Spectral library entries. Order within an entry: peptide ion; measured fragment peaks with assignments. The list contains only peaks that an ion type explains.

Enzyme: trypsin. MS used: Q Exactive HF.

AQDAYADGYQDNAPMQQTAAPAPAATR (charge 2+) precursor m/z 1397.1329
    136.075 <7%> immonium Y
    175.118 <6%> y1
    200.102 <5%> b2
    235.107 <2%> AY internal
    244.092 <4%> QD internal
    276.165 <5%> y2
    315.129 <12%> b3
    347.203 <9%> y3
    350.133 <8%> DAY internal
    357.158 <3%> PMQ internal
    369.140 <4%> b4-NH3
    386.165 <9%> b4
    407.156 <3%> YQD internal
    421.170 <6%> DAYA internal
    478.193 <3%> QDAY internal
    485.215 <3%> PMQQ internal
    498.267 <3%> y5-NH3
    515.292 <42%> y5
    521.234 <3%> a5
    532.198 <3%> b5-NH3
    549.230 <5%> b5
    620.266 <2%> b6
    666.359 <2%> y7-NH3
    683.381 <100%> y7
    735.288 <3%> b7
    754.418 <34%> y8
    792.313 <2%> b8
    825.456 <16%> y9
    926.502 <17%> y10
    955.375 <3%> b9
    1054.562 <9%> y11
    1165.598 <2%> y12-NH3
    1182.619 <7%> y12
    1383.547 <4%> b13
    1410.710 <54%> y14
    1481.747 <9%> y15
    1595.788 <7%> y16
    1710.817 <6%> y17
Conf.: 99%

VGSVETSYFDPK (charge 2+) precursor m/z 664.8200
    120.081 <24%> immonium F
    129.102 <34%> a2
    130.086 <9%> y1-NH3
    136.076 <20%> immonium Y
    147.112 <21%> y1
    157.097 <21%> b2
    226.118 <29%> b3-H2O
    226.155 <12%> y2-H2O
    244.129 <22%> b3
    244.165 <100%> y2
    325.188 <6%> b4-H2O
    359.190 <10%> y3
    506.259 <7%> y4
    756.351 <11%> y6
    857.403 <30%> y7
    968.419 <6%> y8-H2O
    986.440 <24%> y8
    1229.557 <6%> y11
Conf.: 99%

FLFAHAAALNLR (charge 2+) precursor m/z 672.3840
    110.071 <50%> immonium H
    120.081 <92%> immonium F
    158.093 <5%> y1-NH3
    175.118 <26%> y1
    181.108 <9%> AH-CO internal
    209.103 <30%> AH internal
    233.164 <55%> a2
    261.159 <59%> b2
    280.139 <6%> AHA internal
    356.170 <13%> FAH internal
    402.248 <5%> y3
    408.227 <19%> b3
    427.210 <6%> FAHA internal
    433.253 <57%> y8(2+)
    468.770 <14%> y9(2+)
    515.329 <9%> y4
    542.306 <17%> y10(2+)
    586.366 <20%> y5
    588.330 <11%> a5
    598.849 <6%> y11(2+)
    616.324 <7%> b5
    657.403 <61%> y6
    687.361 <6%> b6
    728.440 <100%> y7
    865.498 <59%> y8
    936.535 <32%> y9
    1083.605 <27%> y10
Conf.: 99%